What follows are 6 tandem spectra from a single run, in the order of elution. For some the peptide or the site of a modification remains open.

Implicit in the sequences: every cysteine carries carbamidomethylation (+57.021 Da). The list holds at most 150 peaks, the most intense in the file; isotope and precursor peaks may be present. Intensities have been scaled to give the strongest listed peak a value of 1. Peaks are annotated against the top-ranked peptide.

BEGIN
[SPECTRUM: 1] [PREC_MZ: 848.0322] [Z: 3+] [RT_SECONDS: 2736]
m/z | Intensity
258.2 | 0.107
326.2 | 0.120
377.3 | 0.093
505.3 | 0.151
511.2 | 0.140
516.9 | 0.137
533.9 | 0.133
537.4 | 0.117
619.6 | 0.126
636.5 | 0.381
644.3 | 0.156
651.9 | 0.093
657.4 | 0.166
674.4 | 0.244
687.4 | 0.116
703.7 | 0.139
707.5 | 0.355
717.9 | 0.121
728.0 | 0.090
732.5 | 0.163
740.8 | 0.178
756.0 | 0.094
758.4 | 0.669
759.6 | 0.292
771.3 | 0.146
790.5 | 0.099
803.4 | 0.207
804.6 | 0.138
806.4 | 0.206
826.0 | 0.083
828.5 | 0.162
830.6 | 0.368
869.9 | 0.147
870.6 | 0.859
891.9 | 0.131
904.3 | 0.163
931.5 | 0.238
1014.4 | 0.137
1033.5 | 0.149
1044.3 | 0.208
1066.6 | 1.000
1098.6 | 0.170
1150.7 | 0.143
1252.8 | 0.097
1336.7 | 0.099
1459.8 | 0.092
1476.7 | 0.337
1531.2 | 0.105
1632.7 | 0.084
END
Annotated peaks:
- y3, 377.3
- y4, 505.3
- y9++, 533.9
- y5, 636.5
- b7-NH3, 657.4
- b7, 674.4
- b14++, 703.7
- y6, 707.5
- b8, 803.4
- y15++, 806.4
- y16++, 870.6
- b9, 931.5
- y19++, 1014.4
- y9, 1066.6
- y11, 1252.8
- b15, 1476.7
Shortlist:
- GQNTDSAEQSQGSDAPVYAMQDSR (90%)
Intensity explained: 48%; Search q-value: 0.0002; Organism: Mus musculus; Observed mass: 2541.075 Da

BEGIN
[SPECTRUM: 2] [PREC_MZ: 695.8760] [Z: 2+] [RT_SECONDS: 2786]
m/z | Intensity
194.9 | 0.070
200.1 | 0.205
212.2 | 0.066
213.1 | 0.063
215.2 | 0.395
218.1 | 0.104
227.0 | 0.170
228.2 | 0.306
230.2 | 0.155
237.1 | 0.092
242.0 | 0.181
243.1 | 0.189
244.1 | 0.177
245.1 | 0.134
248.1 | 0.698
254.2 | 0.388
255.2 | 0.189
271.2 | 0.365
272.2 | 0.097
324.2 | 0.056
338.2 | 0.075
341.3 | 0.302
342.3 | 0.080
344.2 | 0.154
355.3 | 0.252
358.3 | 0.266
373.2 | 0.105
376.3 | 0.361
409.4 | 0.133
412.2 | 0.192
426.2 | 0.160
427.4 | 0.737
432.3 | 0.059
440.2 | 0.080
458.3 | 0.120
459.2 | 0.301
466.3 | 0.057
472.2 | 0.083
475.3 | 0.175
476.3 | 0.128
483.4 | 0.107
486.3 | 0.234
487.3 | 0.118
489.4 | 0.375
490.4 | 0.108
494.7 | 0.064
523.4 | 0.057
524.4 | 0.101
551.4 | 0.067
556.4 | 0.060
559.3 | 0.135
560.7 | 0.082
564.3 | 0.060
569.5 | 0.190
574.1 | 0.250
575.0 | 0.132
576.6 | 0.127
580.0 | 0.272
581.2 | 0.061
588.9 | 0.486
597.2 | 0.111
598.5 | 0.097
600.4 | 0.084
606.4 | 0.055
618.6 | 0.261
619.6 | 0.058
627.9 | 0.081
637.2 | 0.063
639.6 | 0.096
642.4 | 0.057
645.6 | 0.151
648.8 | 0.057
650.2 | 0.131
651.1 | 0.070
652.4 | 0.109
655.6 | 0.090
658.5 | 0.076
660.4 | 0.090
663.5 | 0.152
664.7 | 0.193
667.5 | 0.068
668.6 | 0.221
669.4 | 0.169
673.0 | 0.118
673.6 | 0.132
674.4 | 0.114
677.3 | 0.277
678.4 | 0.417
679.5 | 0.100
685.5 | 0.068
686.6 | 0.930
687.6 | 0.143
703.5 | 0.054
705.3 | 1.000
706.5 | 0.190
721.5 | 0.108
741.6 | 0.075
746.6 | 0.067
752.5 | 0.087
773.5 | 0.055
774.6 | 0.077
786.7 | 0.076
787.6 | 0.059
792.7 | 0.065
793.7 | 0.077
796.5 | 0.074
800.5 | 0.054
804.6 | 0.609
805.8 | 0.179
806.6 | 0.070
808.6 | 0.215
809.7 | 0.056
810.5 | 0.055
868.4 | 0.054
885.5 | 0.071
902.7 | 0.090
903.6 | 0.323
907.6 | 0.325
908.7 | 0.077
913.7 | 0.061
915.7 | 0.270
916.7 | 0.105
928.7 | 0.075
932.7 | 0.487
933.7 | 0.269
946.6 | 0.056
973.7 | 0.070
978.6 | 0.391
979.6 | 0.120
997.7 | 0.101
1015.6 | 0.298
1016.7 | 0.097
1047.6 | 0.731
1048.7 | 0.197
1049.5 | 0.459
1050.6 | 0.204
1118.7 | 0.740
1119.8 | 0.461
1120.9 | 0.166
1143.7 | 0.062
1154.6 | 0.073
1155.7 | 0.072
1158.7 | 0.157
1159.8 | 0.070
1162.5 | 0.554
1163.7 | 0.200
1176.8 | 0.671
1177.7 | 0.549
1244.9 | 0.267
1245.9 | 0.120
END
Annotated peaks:
- b2, 215.2
- y2, 248.1
- b3, 344.2
- y3-H2O, 358.3
- y3, 376.3
- b4, 459.2
- y4, 489.4
- y4 isotope, 490.4
- y9++, 524.4
- a5, 559.3
- b5-H2O, 569.5
- y10++, 588.9
- y5-H2O, 600.4
- y5, 618.6
- y5 isotope, 619.6
- y11++, 645.6
- y6, 705.3
- y6 isotope, 706.5
- b7, 773.5
- y7, 804.6
- y7 isotope, 805.8
- b8-NH3, 885.5
- b8, 902.7
- y8, 932.7
- y8 isotope, 933.7
- b9, 1015.6
- b9 isotope, 1016.7
- y9, 1047.6
- y9 isotope, 1048.7
- b10, 1143.7
- y10, 1176.8
- y10 isotope, 1177.7
- b11, 1244.9
- b11 isotope, 1245.9
Shortlist:
- TLEDQVSELKTK (99%)
Intensity explained: 36%; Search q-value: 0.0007; Organism: Mus musculus; Observed mass: 1389.737 Da

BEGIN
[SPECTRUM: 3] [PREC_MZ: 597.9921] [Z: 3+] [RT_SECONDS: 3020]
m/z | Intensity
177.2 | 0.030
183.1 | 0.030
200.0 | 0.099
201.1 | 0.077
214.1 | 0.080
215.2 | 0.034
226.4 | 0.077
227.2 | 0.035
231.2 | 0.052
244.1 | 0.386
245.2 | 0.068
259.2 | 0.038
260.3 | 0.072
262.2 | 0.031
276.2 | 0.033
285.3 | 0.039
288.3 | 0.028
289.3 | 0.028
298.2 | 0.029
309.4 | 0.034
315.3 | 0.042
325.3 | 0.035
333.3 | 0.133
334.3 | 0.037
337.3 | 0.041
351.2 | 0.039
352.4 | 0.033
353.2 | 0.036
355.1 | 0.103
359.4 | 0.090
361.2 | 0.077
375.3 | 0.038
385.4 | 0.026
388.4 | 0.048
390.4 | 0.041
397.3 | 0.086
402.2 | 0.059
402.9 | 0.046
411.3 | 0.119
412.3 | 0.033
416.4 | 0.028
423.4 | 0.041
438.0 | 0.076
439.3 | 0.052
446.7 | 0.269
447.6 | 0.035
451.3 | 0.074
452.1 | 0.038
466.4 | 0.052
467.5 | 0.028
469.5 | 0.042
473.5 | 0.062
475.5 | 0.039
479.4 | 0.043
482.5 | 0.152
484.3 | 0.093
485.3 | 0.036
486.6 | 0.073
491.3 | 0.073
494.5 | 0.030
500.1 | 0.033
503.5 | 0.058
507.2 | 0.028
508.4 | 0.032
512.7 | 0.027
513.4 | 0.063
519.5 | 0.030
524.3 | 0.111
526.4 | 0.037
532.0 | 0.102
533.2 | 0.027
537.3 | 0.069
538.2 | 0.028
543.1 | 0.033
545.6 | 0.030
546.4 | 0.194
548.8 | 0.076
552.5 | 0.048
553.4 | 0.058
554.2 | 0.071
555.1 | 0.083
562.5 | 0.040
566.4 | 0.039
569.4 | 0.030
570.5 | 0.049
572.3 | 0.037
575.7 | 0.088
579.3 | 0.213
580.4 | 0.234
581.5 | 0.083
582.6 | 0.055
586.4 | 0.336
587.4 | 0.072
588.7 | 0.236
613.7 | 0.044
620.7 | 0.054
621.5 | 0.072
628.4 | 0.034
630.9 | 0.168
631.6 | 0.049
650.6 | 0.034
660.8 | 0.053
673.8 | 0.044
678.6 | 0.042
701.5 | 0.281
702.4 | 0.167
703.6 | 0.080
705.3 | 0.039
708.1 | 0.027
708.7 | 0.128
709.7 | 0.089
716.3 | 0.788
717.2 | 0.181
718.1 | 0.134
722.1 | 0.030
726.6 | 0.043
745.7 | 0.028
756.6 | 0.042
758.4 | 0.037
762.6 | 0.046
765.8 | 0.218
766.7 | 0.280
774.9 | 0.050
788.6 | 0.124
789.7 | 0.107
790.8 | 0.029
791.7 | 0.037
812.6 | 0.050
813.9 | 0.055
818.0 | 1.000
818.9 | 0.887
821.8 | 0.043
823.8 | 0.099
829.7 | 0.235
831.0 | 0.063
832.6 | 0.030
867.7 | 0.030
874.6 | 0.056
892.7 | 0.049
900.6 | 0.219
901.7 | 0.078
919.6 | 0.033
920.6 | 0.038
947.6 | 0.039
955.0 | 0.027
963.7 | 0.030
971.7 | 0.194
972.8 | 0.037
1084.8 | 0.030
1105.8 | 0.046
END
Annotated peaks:
- b3, 200.0
- y2, 260.3
- b4, 337.3
- b7++, 355.1
- y3, 359.4
- b8++, 411.3
- b9++, 446.7
- b10++, 482.5
- b5, 484.3
- b5 isotope, 485.3
- y14+++, 532.0
- b11++, 546.4
- y16+++, 579.3
- y5 or y11++, 586.4
- y6, 701.5
- y6 isotope, 702.4
- b16++ or y15-H2O++, 823.8
- y7, 829.7
- y8, 900.6
- y8 isotope, 901.7
- y9, 971.7
- y9 isotope, 972.8
- y10, 1084.8
Shortlist:
- GAAHFHSLAAQDNLVLK (99%)
Intensity explained: 24%; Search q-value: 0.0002; Organism: Mus musculus; Observed mass: 1790.954 Da

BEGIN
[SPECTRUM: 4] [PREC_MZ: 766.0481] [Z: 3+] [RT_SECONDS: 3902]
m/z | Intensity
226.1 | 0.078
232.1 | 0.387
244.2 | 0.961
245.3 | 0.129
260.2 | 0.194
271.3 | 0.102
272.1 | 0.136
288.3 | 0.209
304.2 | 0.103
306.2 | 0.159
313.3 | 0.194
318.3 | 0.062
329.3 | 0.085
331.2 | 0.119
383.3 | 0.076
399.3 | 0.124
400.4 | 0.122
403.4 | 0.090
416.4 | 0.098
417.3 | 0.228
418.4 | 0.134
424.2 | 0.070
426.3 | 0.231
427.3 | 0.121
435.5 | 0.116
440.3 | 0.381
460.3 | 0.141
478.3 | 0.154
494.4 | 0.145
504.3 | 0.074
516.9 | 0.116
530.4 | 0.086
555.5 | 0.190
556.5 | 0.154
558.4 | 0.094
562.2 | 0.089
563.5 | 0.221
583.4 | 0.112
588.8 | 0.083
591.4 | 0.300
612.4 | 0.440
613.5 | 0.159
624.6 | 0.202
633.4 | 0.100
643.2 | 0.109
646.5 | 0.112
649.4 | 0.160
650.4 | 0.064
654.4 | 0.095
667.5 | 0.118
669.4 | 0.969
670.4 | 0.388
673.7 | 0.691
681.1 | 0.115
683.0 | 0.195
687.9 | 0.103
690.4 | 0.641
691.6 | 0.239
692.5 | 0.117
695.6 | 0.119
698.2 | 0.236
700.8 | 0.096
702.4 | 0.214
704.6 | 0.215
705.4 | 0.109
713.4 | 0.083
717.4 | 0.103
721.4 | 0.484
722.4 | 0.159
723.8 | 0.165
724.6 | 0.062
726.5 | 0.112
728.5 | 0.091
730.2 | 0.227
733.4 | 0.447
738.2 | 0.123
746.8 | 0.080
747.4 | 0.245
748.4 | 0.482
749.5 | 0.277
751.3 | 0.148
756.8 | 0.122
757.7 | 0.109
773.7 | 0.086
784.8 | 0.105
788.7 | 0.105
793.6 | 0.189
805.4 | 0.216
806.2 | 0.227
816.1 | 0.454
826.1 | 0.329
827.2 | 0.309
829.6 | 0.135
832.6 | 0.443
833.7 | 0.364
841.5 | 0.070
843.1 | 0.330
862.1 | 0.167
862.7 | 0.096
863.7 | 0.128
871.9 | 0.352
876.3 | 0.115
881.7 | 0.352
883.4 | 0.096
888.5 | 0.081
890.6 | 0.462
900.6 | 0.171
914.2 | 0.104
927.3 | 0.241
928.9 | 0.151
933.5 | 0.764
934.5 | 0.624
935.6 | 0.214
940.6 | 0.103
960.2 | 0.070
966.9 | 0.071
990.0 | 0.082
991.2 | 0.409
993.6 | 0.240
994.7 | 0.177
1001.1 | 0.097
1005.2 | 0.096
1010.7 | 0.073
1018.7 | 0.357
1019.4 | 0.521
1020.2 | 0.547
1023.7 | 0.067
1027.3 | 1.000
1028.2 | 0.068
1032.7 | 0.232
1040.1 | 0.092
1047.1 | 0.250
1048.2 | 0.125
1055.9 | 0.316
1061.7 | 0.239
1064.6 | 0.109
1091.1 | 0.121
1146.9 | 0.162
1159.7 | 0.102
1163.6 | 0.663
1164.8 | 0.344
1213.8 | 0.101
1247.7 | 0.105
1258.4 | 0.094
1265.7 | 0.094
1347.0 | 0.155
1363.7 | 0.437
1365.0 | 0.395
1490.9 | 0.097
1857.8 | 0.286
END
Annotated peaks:
- y2-H2O, 226.1
- y2, 244.2
- b3-H2O, 318.3
- y4, 440.3
- y10++, 516.9
- y6, 612.4
- y6 isotope, 613.5
- y7, 669.4
- y7 isotope, 670.4
- b14++, 733.4
- b7, 748.4
- b7 isotope, 749.5
- b15-H2O++, 805.4
- y8, 832.6
- b16++, 843.1
- y9, 933.5
- b9, 993.6
- b9 isotope, 994.7
- b20++, 1027.3
- y10, 1032.7
- b10, 1064.6
- b11, 1163.6
- b11 isotope, 1164.8
- b13, 1363.7
Shortlist:
- YTAVQQGNMAVTVTYGGDPVPK (99%)
Intensity explained: 30%; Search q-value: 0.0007; Organism: Mus musculus; Observed mass: 2295.122 Da

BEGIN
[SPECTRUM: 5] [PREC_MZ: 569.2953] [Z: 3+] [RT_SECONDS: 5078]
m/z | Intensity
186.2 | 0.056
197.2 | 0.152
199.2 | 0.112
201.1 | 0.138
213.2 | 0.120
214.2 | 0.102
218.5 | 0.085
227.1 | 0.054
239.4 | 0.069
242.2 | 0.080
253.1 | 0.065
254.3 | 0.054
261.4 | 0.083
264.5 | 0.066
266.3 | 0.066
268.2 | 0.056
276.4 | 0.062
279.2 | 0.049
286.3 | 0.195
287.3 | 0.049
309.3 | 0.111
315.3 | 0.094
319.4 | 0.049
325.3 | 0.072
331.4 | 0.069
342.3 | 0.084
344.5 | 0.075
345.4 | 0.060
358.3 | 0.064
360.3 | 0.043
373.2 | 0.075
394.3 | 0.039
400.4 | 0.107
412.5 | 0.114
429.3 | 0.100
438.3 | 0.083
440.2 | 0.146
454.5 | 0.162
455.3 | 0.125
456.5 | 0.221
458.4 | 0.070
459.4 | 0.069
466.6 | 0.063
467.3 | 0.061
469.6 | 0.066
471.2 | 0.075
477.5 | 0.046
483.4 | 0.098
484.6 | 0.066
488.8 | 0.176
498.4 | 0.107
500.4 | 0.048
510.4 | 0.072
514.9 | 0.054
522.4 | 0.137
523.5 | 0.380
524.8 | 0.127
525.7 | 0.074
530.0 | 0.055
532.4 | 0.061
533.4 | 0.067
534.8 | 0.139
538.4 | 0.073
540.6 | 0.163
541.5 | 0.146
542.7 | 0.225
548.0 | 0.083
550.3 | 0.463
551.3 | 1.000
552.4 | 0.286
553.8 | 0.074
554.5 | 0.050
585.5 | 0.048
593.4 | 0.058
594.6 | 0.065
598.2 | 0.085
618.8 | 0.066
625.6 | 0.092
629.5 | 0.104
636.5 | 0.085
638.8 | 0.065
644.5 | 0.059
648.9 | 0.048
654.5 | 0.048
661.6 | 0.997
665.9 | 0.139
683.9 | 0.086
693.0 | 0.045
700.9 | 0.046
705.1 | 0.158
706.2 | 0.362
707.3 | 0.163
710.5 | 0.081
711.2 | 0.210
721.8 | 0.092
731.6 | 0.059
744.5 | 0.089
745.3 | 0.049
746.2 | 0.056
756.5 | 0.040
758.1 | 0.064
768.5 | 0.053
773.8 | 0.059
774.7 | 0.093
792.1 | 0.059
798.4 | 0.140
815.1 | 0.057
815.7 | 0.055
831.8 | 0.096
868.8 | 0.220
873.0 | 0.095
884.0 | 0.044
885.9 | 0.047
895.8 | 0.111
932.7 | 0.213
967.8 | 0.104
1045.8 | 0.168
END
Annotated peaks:
- y3++, 218.5
- b2, 266.3
- b3-NH3, 412.5
- b3, 429.3
- b7++, 438.3
- y9++ or b9++, 523.5
- b11++, 636.5
- y5, 661.6
- b6-H2O, 744.5
- y6, 774.7
- y7, 831.8
- b8, 932.7
- b9 or y9, 1045.8
Shortlist:
- HQYTMTLGLPEFIR (85%)
Intensity explained: 19%; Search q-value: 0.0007; Organism: Mus musculus; Observed mass: 1704.864 Da

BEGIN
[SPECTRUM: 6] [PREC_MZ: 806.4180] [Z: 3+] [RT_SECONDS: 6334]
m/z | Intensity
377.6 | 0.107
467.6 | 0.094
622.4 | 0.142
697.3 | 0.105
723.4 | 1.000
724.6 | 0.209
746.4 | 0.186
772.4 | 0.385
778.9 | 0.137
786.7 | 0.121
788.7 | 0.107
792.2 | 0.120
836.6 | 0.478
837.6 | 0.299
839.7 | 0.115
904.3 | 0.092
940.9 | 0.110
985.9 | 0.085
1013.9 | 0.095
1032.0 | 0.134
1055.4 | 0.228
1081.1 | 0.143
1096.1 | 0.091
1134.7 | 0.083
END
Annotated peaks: no ion series assigned
Shortlist: unassigned
Observed mass: 2416.232 Da

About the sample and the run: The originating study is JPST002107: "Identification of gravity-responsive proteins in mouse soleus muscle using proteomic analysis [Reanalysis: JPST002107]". Sample from Mus musculus. Soleus muscle proteins, apparently split into soluble and insoluble fractions, tryptic digestion, LC-MS/MS data-dependent acquisition on LTQ Orbitrap Elite; Mascot search against UniProt, 1% FDR; label-free quantification in Progenesis. Digestion of the proteins employed trypsin. Recorded with CID fragmentation (instrument: LTQ Orbitrap Elite). Expect fragment mass errors of up to 0.5 m/z.